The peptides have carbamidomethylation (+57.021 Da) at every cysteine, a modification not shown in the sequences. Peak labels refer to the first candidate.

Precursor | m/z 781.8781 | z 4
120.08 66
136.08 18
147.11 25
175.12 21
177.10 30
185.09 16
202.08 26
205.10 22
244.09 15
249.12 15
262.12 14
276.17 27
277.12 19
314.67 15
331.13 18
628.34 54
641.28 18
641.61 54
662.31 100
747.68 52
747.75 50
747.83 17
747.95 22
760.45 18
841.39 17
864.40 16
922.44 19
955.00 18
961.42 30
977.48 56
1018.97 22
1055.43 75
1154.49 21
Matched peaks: y1+ at 175.12; y2+ at 276.17; y6+ at 662.31; y8+ at 864.40; y9+ at 977.48; b2+ at 277.12; b16++ at 961.42; b16+++ at 641.28; a2+ at 249.12; imm. F at 120.08
First choice: FEALDIEKAEHM[Oxidation]ETNM[Oxidation]LILTTPSSDTR - probable, 90%
Chemical formula: C132H214N34O49S2
Precursor mass error: +3.0 ppm
Measured neutral mass: 3123.483 Da
Stretches of unproven order: F1-E2, A3-M16, P22-D25

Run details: The sample is from Mus musculus. Sample conditions: strain: mHippoE-2; material: hippocampal cell line lysate; extract: RNA pulldown, streptavidin-agarose, biotin elution. The sample was digested using trypsin. The instrument was Q Exactive HF.